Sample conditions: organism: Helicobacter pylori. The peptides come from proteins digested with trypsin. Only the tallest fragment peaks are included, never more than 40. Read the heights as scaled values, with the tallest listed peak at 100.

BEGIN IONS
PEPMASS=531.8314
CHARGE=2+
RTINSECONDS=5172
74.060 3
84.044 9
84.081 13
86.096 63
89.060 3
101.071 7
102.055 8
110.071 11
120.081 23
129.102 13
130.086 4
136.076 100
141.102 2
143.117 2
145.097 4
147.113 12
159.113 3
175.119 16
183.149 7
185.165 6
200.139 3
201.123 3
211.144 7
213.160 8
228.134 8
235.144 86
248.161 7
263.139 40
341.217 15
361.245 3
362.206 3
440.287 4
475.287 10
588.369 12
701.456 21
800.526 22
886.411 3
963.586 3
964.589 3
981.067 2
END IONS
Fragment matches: 147.113 (y1), 248.161 (y2), 361.245 (y3), 701.456 (y6), 800.526 (y7), 963.586 (y8), 263.139 (b2), 362.206 (b3), 475.287 (b4), 588.369 (b5), 129.102 (y1-H2O), 130.086 (y1-NH3), 235.144 (a2), 185.165 (int(VL-CO)), 200.139 (int(LN-CO)), 213.160 (int(VL)), 228.134 (int(LN)), 341.217 (int(LLN)), 440.287 (int(VLLN)), 74.060 (immonium T), 84.081 (immonium K-NH3), 86.096 (immonium L/I), 136.076 (immonium Y), 964.589 (y8 M+1)
Match: VYVLLNITK
Posterior probability: 99%
Other candidates: -
PTMs: none | Error: -0.2 ppm | Backbone bonds with an ion: 8 of 8 | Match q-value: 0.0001 | Source protein: Uncharacterized protein (F7218_03180, A0A7K1NZN5) | Residues: 97-105 | Taxon: Helicobacter pylori | Observed mass: 1061.648 Da